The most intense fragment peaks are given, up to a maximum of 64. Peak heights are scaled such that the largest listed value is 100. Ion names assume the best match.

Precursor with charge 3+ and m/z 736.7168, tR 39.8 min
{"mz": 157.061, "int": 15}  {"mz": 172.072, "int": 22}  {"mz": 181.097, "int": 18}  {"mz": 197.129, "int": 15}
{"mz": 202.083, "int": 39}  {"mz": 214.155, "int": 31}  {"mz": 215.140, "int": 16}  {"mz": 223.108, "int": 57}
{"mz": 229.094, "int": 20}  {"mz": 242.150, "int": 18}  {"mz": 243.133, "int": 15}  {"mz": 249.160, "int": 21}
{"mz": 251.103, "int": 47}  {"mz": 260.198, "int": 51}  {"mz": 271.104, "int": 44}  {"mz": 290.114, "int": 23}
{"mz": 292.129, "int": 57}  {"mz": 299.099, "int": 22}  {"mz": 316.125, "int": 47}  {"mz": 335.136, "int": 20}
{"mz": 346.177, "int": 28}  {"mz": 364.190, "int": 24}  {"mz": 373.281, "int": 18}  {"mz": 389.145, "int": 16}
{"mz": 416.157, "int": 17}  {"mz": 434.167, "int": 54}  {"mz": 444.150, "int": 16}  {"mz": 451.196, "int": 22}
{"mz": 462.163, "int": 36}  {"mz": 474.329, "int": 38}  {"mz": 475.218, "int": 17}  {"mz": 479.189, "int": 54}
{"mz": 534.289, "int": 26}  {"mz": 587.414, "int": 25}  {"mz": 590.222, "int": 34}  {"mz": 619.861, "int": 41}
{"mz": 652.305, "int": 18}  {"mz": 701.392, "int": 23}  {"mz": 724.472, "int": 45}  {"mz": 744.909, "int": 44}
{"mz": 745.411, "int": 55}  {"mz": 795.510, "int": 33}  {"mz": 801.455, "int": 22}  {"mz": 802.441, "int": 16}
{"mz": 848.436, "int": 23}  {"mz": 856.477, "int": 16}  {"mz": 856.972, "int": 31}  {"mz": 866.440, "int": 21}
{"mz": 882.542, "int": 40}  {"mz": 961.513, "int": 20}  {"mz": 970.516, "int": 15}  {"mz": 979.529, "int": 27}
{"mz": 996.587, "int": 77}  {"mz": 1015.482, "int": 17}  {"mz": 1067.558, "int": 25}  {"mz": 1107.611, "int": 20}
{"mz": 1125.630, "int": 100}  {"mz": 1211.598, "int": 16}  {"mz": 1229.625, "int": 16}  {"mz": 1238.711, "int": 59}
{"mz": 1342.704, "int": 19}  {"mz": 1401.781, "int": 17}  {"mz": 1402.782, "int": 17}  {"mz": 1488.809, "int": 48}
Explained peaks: 260.198: y2; 373.281: y3; 474.329: y4; 587.414: y5; 724.472: y6; 795.510: y7; 882.542: y8; 996.587: y9; 1125.630: y10; 1238.711: y11; 619.861: y11^2; 1401.781: y12; 701.392: y12^2; 1488.809: y13; 744.909: y13^2; 801.455: y14^2; 202.083: b3; 316.125: b4; 479.189: b5; 1107.611: y10-H2O; 856.477: y15-H2O^2; 856.972: y15-NH3^2; 299.099: b4-NH3; 462.163: b5-NH3; 590.222: b6-NH3; 451.196: a5; 172.072: int. GN; 197.129: int. LT-H2O; 214.155: int. QI-CO; 215.140: int. LT; 223.108: int. SY-CO; 229.094: int. GGN; 242.150: int. QI; 243.133: int. LE; 251.103: int. SY; 292.129: int. YQ; 335.136: int. GNY; 346.177: int. ISY-H2O; 364.190: int. ISY; 745.411: y13^2 isotope; 1402.782: y12 isotope
Sequence: SGGNYQISYLENSAHLTILK
Reliability: confident
Alternative assignments: nothing close
Molecular formula: C98H154N26O32 | Error: +2.9 ppm | Intensity explained: 74% | Cleavages seen: 16 of 19 | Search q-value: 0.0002 | Precursor neutral mass: 2207.129 Da

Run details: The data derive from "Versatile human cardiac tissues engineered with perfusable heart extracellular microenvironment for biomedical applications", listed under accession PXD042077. The analysed material came from Sus scrofa domesticus. Recorded for this sample: material: decellularized heart extracellular matrix hydrogel. Proteins were subjected to digestion with trypsin. Spectra were acquired by HCD fragmentation; the instrument was Q Exactive HF.